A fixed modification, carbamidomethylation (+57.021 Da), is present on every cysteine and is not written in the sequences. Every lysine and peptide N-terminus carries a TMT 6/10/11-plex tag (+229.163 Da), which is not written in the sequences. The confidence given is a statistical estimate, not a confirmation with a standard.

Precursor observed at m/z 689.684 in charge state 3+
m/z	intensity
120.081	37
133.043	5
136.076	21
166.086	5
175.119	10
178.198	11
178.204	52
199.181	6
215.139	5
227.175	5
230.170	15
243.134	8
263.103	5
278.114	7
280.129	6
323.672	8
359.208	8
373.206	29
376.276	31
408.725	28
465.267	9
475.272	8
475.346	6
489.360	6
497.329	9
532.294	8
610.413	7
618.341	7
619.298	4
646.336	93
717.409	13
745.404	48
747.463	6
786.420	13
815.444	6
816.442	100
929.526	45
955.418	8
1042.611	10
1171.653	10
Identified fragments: 166.086 y1 +F | 280.129 y2 +N | 475.272 b3 +GTS | 532.294 b4 +G | 646.336 b5 +N | 745.404 b6 +V | 816.442 b7 +A | 929.526 b8 +L | 1042.611 b9 +L | 1171.653 b10 +E | 263.103 y2-NH3 | 618.341 a5 | 717.409 a6 | 199.181 internal LL-CO | 215.139 internal LE-CO | 227.175 internal LL | 243.134 internal LE | 120.081 F immonium | 133.043 C(cam) immonium | 230.170 tag ion
Candidate: GTSGNVALLELGCGTGANF (confident, 99%)
Elemental formula: C85[13C]4H144N23[15N]O30S; Calculated monoisotopic mass: 2066.0305 Da; Explained intensity: 61%; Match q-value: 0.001; Species: Mus musculus; Neutral mass: 2066.030 Da

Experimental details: The sample was obtained from Mus musculus. The peptides come from proteins digested with trypsin. Acquisition details: instrument Orbitrap Fusion Lumos, fragmentation HCD.